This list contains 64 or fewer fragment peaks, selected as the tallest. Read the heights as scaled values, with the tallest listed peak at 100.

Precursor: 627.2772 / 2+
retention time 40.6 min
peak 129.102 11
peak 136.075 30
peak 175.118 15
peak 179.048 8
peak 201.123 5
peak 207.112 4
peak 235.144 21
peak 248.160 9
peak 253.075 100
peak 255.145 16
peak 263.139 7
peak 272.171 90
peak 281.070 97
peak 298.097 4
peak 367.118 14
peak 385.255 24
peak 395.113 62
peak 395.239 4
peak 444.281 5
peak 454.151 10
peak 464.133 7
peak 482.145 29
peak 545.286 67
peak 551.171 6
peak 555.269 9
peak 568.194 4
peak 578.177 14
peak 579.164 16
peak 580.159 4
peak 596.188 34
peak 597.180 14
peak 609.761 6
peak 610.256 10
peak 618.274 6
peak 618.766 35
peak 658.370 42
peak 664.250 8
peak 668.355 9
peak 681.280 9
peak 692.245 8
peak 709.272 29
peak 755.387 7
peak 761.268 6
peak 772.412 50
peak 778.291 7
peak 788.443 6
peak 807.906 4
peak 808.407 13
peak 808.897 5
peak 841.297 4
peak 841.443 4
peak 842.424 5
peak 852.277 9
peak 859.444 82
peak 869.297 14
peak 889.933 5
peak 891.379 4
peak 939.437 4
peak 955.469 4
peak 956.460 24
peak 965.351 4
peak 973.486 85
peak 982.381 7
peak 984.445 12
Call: C(pyrocam)HNSNIC(cam)IPR
P(correct): 75%
Precursor neutral mass: 1252.540 Da
Annotated peaks:
y1+ 175.118
y2+ 272.171
y3+ 385.255
y4+ 545.286
y5+ 658.370
y6+ 772.412
y7+ 859.444
y8+ 973.486
b2+ 281.070
b3+ 395.113
b4+ 482.145
b5+ 596.188
b6+ 709.272
b7+ 869.297
b8+ 982.381
y2-NH3+ 255.145
y6-NH3+ 755.387
y7-NH3+ 842.424
y8-H2O+ 955.469
y8-NH3+ 956.460
b4-H2O+ 464.133
b5-H2O+ 578.177
b5-NH3+ 579.164
b6-NH3+ 692.245
b7-NH3+ 852.277
b8-NH3+ 965.351
a2+ 253.075
a3+ 367.118
a4+ 454.151
a5+ 568.194
a6+ 681.280
precursor-H2O++ 618.274
precursor-NH3++ 618.766

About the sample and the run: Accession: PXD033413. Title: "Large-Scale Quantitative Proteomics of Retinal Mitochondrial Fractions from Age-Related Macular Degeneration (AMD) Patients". Derived from Homo sapiens. Conditions of this sample: material: retinal pigment epithelium, organelle-enriched fraction; clinical group: early AMD (Minnesota Grading System stage 2). enzyme=trypsin. Data acquired on Orbitrap Fusion Lumos.